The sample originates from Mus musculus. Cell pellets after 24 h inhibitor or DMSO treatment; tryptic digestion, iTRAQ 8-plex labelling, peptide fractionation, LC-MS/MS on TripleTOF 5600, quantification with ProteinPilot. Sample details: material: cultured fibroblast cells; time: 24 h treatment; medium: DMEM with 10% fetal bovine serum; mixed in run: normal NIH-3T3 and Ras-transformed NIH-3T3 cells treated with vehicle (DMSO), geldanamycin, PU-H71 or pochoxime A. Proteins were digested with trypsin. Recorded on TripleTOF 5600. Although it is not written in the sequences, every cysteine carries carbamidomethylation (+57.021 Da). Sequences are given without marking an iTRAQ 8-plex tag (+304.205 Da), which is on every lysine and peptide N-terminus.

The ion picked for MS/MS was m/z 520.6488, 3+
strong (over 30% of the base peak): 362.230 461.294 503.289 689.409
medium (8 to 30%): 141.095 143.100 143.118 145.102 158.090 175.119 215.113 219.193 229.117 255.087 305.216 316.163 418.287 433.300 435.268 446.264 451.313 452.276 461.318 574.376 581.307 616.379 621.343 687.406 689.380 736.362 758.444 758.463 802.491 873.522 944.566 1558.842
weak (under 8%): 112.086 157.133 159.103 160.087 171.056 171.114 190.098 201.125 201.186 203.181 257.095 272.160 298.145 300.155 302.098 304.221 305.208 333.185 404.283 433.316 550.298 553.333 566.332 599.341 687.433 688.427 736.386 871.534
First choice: GVIDLAALGITGR
Confidence in the match: firm, 99%
Molecular formula: C62[13C]7H122N19[15N]O20 | Monoisotopic mass: 1558.9349 Da | Share of listed intensity explained: 60% | Cleavages seen: 11 of 12 | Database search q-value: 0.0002 | Taxon: Mus musculus | Residues the ladder does not order: T11-G12
Annotated peaks: 175.119 -> y1 +R, 333.185 -> y3 +TG, 446.264 -> y4 +I, 503.289 -> y5 +G, 616.379 -> y6 +L, 687.406 -> y7 +A, 758.444 -> y8 +A, 871.534 -> y9 +L, 362.230 -> b1 +G, 461.294 -> b2 +V, 574.376 -> b3 +I, 689.409 -> b4 +D, 802.491 -> b5 +L, 873.522 -> b6 +A, 944.566 -> b7 +A, 158.090 -> y1-NH3, 215.113 -> y2-NH3, 316.163 -> y3-NH3, 599.341 -> y6-NH3, 433.300 -> a2, 229.117 -> internal ID, 272.160 -> internal GIT, 300.155 -> internal DLA, 112.086 -> imm(R-NH3), 305.208 -> whole tag